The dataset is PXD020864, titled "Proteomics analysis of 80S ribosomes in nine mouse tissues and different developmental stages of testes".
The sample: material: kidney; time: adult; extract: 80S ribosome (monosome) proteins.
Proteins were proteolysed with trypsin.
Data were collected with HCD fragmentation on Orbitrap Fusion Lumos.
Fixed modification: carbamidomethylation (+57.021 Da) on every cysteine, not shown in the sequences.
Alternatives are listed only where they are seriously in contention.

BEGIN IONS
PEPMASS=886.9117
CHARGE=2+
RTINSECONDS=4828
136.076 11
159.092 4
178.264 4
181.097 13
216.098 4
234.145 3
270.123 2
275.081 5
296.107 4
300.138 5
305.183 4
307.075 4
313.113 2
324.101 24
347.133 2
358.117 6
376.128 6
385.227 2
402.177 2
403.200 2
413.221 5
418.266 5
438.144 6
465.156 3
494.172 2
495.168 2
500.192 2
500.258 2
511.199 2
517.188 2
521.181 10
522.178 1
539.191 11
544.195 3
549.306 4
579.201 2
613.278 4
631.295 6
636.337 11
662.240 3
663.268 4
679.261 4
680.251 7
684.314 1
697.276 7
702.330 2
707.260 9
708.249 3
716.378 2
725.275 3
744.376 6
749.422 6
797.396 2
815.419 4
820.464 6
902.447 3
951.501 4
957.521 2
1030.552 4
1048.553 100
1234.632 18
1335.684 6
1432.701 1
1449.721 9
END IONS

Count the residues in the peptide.
It contains 15 residues.

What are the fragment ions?
y2 at 234.145, y3 at 305.183, y4 at 418.266, y5 at 549.306, y6 at 636.337, y7 at 749.422, y8 at 820.464, y9 at 951.501, y10 at 1048.553, y11 at 1234.632, y12 at 1335.684, y13 at 1449.721, b2 at 324.101, b3 at 438.144, b4 at 539.191, b5 at 725.275, y10-H2O at 1030.552, y13-NH3 at 1432.701, b4-H2O at 521.181, b5-H2O at 707.260, b5-NH3 at 708.249, a2 at 296.107, a4 at 511.199, a5 at 697.276, internal NT at 216.098, internal CN at 275.081, internal PMA at 300.138, internal CNT-H2O at 358.117, internal CNT at 376.128, internal NTW at 402.177, internal MAIS at 403.200, internal PMAI at 413.221, internal PMAISM at 631.295, immonium Y at 136.076, immonium W at 159.092

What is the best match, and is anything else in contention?
YCNTWPMAISMLASK (99%)